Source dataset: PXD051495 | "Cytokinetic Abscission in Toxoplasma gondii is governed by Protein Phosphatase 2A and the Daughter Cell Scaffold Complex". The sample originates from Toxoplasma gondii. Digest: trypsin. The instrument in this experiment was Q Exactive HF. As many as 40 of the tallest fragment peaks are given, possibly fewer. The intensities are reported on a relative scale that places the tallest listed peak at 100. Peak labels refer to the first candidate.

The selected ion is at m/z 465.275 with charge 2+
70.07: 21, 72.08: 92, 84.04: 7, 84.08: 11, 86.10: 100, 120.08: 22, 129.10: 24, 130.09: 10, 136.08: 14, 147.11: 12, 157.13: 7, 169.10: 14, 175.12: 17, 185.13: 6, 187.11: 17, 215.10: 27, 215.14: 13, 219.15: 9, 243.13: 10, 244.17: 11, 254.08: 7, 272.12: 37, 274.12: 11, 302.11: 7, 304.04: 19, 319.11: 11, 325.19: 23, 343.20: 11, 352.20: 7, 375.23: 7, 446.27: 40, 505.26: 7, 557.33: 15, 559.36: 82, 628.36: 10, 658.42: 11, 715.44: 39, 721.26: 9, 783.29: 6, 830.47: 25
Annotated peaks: 175.12 y1, 375.23 y3, 446.27 y4, 559.36 y5, 658.42 y6, 715.44 y7, 830.47 y8, 215.10 b2, 272.12 b3, 187.11 a2, 157.13 internal-LA-CO, 185.13 internal-LA, 72.08 imm(V), 86.10 imm(L/I)
ID: VDGVLALSR (firm, 99%)
PTMs: none; Intensity explained: 62%; Bonds covered: 7 of 8; Protein match: protein-serine/threonine phosphatase (TGME49_270320, A0A125YZH2); Position in protein: 389-397; Neutral mass: 928.535 Da; Residues whose order the peaks leave open: L7-S8